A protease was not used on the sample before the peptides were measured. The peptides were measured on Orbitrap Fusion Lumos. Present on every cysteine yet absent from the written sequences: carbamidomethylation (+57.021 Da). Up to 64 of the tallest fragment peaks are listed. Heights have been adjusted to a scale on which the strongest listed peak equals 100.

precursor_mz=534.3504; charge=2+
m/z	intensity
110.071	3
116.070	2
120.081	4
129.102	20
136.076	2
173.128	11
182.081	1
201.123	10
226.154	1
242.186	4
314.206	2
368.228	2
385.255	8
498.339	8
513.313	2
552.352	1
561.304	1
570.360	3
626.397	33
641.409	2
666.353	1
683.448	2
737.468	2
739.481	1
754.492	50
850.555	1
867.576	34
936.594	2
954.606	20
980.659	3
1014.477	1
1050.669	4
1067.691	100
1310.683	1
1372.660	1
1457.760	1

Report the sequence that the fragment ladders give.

Converting the precursor at m/z 534.3504 (2+) to neutral mass gives 1066.686 Da.

The y series is read from the C-terminus and starts from water plus a proton (19.018):
y? 385.255: +366.237 = residues not identified by this step
y? 498.339: +113.084 = L/I
y? 626.397: +128.058 = Q
y? 754.492: +128.095 = K
y? 867.576: +113.084 = L/I
y? 980.659: +113.083 = L/I
Going from the last y ion to the whole peptide (MH+): 87.03 = S

b ions in order from the N-terminus, measured from a proton (1.007):
b2 201.123: +200.116 = a mass that would fit L/I + S, or T + V
b3 314.206: +113.083 = L/I
b5 570.360: +256.154 = a mass that would fit K + Q
b6 683.448: +113.088 = L/I
b8 936.594: +253.146 = a mass that would fit P + R
From the end of the b ladder to the whole peptide (MH+, less water): 113.09 = L/I

That gives SLLKQL<253.146>L; these steps do not settle the rest. Mass does not tell L from I, so L stands for either.

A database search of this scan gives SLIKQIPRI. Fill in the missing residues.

PR weighs 253.154, for the gap of 253.146.
Calculated mass 1066.686 Da; observed 1066.686 Da.

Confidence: very strong
Assigned peaks: 385.255: y3, 498.339: y4, 626.397: y5, 754.492: y6, 867.576: y7, 980.659: y8, 201.123: b2, 314.206: b3, 570.360: b5, 683.448: b6, 936.594: b8, 368.228: y3-NH3, 737.468: y6-NH3, 850.555: y7-NH3, 552.352: b5-H2O, 173.128: a2, 1067.691: prec, 242.186: internal IK